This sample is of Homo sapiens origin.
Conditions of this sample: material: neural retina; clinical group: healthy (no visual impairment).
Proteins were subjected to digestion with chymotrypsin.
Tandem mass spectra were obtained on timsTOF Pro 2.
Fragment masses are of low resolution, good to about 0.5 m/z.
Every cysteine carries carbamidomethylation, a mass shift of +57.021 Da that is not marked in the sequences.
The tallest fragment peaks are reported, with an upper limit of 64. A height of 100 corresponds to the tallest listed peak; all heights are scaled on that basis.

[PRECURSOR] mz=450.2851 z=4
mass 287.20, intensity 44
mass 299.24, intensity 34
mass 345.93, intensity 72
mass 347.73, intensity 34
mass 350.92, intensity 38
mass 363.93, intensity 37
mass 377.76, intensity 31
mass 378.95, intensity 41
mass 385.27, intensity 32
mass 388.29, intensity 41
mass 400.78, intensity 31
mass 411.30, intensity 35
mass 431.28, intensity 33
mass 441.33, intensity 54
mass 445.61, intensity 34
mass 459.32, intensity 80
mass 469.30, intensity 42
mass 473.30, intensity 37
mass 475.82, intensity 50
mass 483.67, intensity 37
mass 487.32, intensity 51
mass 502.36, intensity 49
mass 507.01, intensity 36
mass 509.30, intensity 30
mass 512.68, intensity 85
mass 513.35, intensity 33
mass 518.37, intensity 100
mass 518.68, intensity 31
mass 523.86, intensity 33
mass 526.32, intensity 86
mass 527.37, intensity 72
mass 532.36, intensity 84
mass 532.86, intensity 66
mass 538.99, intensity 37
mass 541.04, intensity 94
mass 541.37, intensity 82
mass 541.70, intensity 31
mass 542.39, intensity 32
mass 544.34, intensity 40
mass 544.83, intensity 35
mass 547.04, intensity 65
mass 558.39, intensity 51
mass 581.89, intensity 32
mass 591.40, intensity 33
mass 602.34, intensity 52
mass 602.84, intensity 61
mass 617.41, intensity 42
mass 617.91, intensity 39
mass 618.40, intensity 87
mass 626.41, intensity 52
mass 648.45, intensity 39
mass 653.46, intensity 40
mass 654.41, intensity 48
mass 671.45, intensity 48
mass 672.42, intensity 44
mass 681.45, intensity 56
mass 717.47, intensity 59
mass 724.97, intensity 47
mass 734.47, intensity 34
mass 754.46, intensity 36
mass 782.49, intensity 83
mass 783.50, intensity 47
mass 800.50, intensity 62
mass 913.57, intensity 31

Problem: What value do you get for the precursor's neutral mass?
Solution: Applying (m/z − 1.00728) × 4 yields 1797.111 Da.

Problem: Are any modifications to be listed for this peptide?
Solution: None.

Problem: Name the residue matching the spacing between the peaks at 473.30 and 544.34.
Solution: The separation is 71.04, consistent with alanine (A) at residue mass 71.04.

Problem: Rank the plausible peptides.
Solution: ESKKAKKPALVAKSSIL (0.99)

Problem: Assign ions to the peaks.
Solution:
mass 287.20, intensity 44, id ?
mass 299.24, intensity 34, id ?
mass 345.93, intensity 72, id ?
mass 347.73, intensity 34, id ?
mass 350.92, intensity 38, id ?
mass 363.93, intensity 37, id ?
mass 377.76, intensity 31, id ?
mass 378.95, intensity 41, id ?
mass 385.27, intensity 32, id ?
mass 388.29, intensity 41, id ?
mass 400.78, intensity 31, id ?
mass 411.30, intensity 35, id ?
mass 431.28, intensity 33, id ?
mass 441.33, intensity 54, id ?
mass 445.61, intensity 34, id ?
mass 459.32, intensity 80, id ?
mass 469.30, intensity 42, id ?
mass 473.30, intensity 37, id b4
mass 475.82, intensity 50, id ?
mass 483.67, intensity 37, id ?
mass 487.32, intensity 51, id ?
mass 502.36, intensity 49, id ?
mass 507.01, intensity 36, id ?
mass 509.30, intensity 30, id ?
mass 512.68, intensity 85, id ?
mass 513.35, intensity 33, id ?
mass 518.37, intensity 100, id ?
mass 518.68, intensity 31, id ?
mass 523.86, intensity 33, id ?
mass 526.32, intensity 86, id ?
mass 527.37, intensity 72, id ?
mass 532.36, intensity 84, id ?
mass 532.86, intensity 66, id ?
mass 538.99, intensity 37, id ?
mass 541.04, intensity 94, id ?
mass 541.37, intensity 82, id b10++
mass 541.70, intensity 31, id ?
mass 542.39, intensity 32, id ?
mass 544.34, intensity 40, id b5
mass 544.83, intensity 35, id ?
mass 547.04, intensity 65, id ?
mass 558.39, intensity 51, id ?
mass 581.89, intensity 32, id ?
mass 591.40, intensity 33, id ?
mass 602.34, intensity 52, id ?
mass 602.84, intensity 61, id ?
mass 617.41, intensity 42, id ?
mass 617.91, intensity 39, id ?
mass 618.40, intensity 87, id y6
mass 626.41, intensity 52, id b12++
mass 648.45, intensity 39, id ?
mass 653.46, intensity 40, id ?
mass 654.41, intensity 48, id ?
mass 671.45, intensity 48, id ?
mass 672.42, intensity 44, id ?
mass 681.45, intensity 56, id ?
mass 717.47, intensity 59, id y7
mass 724.97, intensity 47, id ?
mass 734.47, intensity 34, id ?
mass 754.46, intensity 36, id ?
mass 782.49, intensity 83, id ?
mass 783.50, intensity 47, id ?
mass 800.50, intensity 62, id b7
mass 913.57, intensity 31, id ?